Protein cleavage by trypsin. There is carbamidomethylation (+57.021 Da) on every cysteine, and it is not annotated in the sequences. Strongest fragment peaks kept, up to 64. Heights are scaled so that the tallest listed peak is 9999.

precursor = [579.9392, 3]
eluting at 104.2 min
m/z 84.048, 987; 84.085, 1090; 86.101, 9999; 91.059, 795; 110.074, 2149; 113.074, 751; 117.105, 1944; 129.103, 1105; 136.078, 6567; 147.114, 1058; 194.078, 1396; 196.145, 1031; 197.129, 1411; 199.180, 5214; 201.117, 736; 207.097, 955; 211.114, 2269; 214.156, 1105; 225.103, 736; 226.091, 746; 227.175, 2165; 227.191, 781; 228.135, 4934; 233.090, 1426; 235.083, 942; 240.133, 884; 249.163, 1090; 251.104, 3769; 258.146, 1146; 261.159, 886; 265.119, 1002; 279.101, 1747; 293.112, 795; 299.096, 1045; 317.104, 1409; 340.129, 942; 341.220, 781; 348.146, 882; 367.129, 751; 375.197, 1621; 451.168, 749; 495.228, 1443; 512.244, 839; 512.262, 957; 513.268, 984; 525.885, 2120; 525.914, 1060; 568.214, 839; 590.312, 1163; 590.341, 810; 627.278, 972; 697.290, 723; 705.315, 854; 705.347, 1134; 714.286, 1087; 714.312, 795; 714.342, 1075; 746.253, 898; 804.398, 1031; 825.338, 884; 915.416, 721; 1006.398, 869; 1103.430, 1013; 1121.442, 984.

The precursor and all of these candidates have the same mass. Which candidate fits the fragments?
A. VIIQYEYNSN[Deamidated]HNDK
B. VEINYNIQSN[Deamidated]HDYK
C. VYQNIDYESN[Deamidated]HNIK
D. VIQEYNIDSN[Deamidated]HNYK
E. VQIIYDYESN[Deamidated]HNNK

VQIIYDYESN[Deamidated]HNNK, listed as E.

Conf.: 95%
Identified fragments:
ion	m/z
y1-H2O	129.103
imm. Y	136.078
y1	147.114
b2	228.135
y2	261.159
internal-SN[Deamidated]H	340.129
b3	341.220
y3	375.197
y4-NH3	495.228
y4	512.262
y5	627.278
y6-NH3	697.290
y6	714.312
y7-H2O	825.338
y9-H2O	1103.430
y9	1121.442